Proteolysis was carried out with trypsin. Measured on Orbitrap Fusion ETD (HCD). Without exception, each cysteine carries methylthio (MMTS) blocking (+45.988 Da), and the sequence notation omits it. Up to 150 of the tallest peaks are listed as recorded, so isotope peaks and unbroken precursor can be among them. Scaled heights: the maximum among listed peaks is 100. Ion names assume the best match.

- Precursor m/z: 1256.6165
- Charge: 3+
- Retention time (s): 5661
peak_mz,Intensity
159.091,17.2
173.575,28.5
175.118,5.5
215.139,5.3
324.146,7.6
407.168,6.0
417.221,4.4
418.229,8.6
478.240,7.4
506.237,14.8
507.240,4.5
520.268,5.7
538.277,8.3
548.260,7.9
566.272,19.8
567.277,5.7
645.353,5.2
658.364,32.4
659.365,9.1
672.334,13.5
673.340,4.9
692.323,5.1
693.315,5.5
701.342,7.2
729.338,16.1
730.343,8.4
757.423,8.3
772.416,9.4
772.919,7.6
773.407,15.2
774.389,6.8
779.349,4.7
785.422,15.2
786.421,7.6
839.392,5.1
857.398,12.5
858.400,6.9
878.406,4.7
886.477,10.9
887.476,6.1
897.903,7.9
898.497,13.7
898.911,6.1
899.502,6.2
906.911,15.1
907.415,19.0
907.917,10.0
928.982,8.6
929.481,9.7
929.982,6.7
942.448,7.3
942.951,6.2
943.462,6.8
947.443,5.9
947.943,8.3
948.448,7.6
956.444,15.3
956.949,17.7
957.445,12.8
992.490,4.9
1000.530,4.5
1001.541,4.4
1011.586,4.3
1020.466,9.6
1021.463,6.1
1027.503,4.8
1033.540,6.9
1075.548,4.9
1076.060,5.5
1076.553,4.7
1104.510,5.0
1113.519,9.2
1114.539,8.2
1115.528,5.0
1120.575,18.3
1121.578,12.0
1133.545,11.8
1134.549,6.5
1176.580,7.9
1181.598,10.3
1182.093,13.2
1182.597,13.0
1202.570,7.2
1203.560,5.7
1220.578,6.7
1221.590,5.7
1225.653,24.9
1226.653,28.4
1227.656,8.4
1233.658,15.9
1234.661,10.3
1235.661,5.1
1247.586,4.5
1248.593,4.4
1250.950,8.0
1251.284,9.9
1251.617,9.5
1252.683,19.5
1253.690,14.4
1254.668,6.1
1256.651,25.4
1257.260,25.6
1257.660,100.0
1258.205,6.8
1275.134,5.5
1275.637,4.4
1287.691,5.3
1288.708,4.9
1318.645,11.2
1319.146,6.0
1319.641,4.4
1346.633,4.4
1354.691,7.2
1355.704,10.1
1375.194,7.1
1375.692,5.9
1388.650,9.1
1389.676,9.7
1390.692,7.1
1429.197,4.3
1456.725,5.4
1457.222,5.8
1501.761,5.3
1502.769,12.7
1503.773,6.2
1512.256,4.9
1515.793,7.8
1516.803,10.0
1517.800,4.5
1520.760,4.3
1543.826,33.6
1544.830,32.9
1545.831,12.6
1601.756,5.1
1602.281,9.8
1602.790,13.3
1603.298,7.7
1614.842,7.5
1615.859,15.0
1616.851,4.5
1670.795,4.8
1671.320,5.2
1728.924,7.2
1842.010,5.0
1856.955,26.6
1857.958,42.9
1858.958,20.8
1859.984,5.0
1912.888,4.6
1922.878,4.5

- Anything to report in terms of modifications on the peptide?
  The answer is no.

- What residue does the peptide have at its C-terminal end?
  Arginine, written R.

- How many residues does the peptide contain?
  The peptide has 32 residues.

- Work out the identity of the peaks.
  m/z 175.118: y(1) +R
m/z 417.221: y(3) +NQ
m/z 658.364: y(5) +QI
m/z 886.477: y(7) +LD
m/z 1033.540: y(8) +F
m/z 1120.575: y(9) +S
m/z 1233.658: y(10) +L
m/z 1543.826: y(14)
m/z 772.416: y(14)²⁺
m/z 1856.955: y(17) +PSE
m/z 928.982: y(17)²⁺
m/z 1075.548: y(20)²⁺ +HGV
m/z 1181.598: y(22)²⁺ +PD
m/z 566.272: b(4)
m/z 729.338: b(5) +Y
m/z 857.398: b(6) +Q
m/z 1020.466: b(7) +Y
m/z 1133.545: b(8) +L
m/z 1220.578: b(9) +S
m/z 878.406: b(13)²⁺
m/z 906.911: b(14)²⁺ +G
m/z 956.444: b(15)²⁺ +V
m/z 548.260: b(4)-H2O
m/z 839.392: b(6)-H2O
m/z 1115.528: b(8)-H2O
m/z 1202.570: b(9)-H2O
m/z 1388.650: b(10)-H2O
m/z 897.903: b(14)-H2O²⁺
m/z 947.443: b(15)-H2O²⁺
m/z 947.943: b(15)-NH3²⁺
m/z 215.139: a(2)
m/z 538.277: a(4)
m/z 701.342: a(5)
m/z 1250.950: precursor-NH3³⁺
m/z 324.146: internal-WH
m/z 407.168: internal-PDHG
m/z 506.237: internal-PDHGV
m/z 159.091: Imm-W
m/z 507.240: internal-PDHGV 13C
m/z 567.277: b(4) 13C
m/z 659.365: y(5) 13C
m/z 730.343: b(5) 13C
m/z 772.919: y(14)²⁺ 13C
m/z 858.400: b(6) 13C
m/z 887.476: y(7) 13C
m/z 907.415: b(14)²⁺ 13C
m/z 907.917: b(14)²⁺ 13C2
m/z 929.481: y(17)²⁺ 13C
m/z 929.982: y(17)²⁺ 13C2
m/z 948.448: b(15)-NH3²⁺ 13C
m/z 956.949: b(15)²⁺ 13C
m/z 957.445: b(15)²⁺ 13C2
m/z 1021.463: b(7) 13C
m/z 1121.578: y(9) 13C
m/z 1134.549: b(8) 13C
m/z 1182.093: y(22)²⁺ 13C
m/z 1182.597: y(22)²⁺ 13C2
m/z 1221.590: b(9) 13C
m/z 1234.661: y(10) 13C
m/z 1235.661: y(10) 13C2
m/z 1251.284: precursor-NH3³⁺ 13C
m/z 1251.617: precursor-NH3³⁺ 13C2
m/z 1544.830: y(14) 13C
m/z 1545.831: y(14) 13C2
m/z 1857.958: y(17) 13C
m/z 1858.958: y(17) 13C2

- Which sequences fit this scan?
    EIWHYQYLSWPDHGVPSEPGGVLSFLDQINQR: 0.99